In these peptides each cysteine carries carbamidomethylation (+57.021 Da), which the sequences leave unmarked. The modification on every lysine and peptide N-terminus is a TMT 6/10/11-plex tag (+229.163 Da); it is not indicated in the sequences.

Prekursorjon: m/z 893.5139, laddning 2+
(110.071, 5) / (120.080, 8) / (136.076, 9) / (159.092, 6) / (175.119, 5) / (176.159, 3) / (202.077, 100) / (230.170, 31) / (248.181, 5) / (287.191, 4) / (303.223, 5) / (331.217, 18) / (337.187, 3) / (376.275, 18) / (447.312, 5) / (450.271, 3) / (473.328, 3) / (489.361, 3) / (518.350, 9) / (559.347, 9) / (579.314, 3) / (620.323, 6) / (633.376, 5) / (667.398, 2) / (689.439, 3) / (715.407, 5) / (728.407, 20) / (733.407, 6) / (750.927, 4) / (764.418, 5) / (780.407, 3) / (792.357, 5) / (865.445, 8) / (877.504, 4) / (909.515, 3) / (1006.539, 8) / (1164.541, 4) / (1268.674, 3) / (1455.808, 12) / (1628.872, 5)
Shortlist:
  TPPAAIQ[Deamidated]LMDAAK (0.99)
PTMs: deamidation on Q7 | Molecular formula: C74[13C]8H138N16[15N]2O23S | Theoretical neutral mass: 1785.0112 Da | Precursor mass error: +1.1 ppm | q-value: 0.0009 | Neutral mass: 1785.013 Da | Residues whose order the peaks leave open: P2-A5
Ions assigned:
(110.071, 5) ? / (120.080, 8) ? / (136.076, 9) ? / (159.092, 6) ? / (175.119, 5) ? / (176.159, 3) ? / (202.077, 100) ? / (230.170, 31) whole tag / (248.181, 5) ? / (287.191, 4) ? / (303.223, 5) a1 / (331.217, 18) b1 / (337.187, 3) int PPAA / (376.275, 18) y1 / (447.312, 5) y2 / (450.271, 3) int PPAAI / (473.328, 3) ? / (489.361, 3) ? / (518.350, 9) y3 / (559.347, 9) ? / (579.314, 3) int PPAAIQ[Deamidated] / (620.323, 6) ? / (633.376, 5) y4 / (667.398, 2) b5 / (689.439, 3) ? / (715.407, 5) ? / (728.407, 20) y12^2 / (733.407, 6) ? / (750.927, 4) ? / (764.418, 5) y5 / (780.407, 3) ? / (792.357, 5) ? / (865.445, 8) ? / (877.504, 4) y6 / (909.515, 3) b7 / (1006.539, 8) y7 / (1164.541, 4) ? / (1268.674, 3) b10 / (1455.808, 12) y12 / (1628.872, 5) ?

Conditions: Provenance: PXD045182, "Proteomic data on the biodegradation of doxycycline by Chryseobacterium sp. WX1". Material from Chryseobacterium sp. P567 was analysed. The sample: strain: WX1; material: cells; time: 24 h; medium: doxycycline degradation medium. Protein digestion was performed with trypsin. Note that the data were acquired on Orbitrap Exploris 480 with HCD fragmentation.